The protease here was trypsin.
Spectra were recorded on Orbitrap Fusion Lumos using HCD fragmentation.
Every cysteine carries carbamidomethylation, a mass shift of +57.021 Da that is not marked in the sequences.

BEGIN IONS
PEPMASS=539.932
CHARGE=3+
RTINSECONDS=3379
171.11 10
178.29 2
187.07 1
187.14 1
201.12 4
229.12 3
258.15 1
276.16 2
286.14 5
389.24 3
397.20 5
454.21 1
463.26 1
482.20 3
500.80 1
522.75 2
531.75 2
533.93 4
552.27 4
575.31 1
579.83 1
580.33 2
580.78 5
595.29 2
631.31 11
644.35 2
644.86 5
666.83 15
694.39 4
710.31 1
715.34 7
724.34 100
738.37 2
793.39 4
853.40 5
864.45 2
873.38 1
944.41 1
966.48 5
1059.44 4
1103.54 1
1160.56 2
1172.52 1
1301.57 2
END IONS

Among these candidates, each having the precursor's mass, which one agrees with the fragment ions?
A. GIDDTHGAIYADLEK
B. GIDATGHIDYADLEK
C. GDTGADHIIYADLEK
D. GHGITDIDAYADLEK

Answer: B

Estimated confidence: 99%
Peak annotations: 276.16 = y2, 389.24 = y3, 575.31 = y5, 738.37 = y6, 853.40 = y7, 966.48 = y8, 1103.54 = y9, 552.27 = y9²⁺, 1160.56 = y10, 580.78 = y10²⁺, 631.31 = y11²⁺, 666.83 = y12²⁺, 724.34 = y13²⁺, 171.11 = b2, 286.14 = b3, 715.34 = y13-H2O²⁺, 258.15 = a3, 533.93 = parent-H2O³⁺, 187.07 = int DA, 201.12 = int ID-CO, 229.12 = int ID